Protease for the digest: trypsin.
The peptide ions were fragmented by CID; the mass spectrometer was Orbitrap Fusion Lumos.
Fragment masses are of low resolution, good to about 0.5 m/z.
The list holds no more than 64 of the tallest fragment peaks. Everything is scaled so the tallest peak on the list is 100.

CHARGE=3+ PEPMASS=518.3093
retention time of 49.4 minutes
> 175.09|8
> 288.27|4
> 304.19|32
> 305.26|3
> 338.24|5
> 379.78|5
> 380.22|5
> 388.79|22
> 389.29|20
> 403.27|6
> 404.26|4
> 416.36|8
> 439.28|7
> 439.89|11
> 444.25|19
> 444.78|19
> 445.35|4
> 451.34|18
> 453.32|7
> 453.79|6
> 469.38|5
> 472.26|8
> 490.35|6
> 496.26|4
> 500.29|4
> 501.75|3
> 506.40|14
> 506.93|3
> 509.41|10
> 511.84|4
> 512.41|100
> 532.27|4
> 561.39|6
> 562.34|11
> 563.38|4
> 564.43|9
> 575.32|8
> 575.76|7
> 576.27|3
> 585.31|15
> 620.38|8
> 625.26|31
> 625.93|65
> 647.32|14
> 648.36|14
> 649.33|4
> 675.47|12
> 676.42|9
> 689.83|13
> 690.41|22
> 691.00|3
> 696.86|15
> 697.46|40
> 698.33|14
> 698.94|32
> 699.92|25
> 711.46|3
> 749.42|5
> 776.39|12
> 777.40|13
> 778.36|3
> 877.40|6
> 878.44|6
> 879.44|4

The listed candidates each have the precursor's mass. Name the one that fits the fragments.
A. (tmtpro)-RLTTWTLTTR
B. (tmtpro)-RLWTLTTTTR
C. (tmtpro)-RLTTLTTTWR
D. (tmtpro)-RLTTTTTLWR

The answer is D. The counts of b and y ions that match are 12 for A, 3 for B, 14 for C and 16 for D.

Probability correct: 95%
Fragment ions:
mz,ion
175.09,y1
388.79,b4++
389.29,y6++
439.28,b5++
439.89,y7++
512.41,precursor-H2O+++
575.32,y4
647.32,a3
675.47,b3
689.83,b9++
776.39,b4
777.40,y6
778.36,y6 13C
877.40,b5
878.44,y7
879.44,y7 13C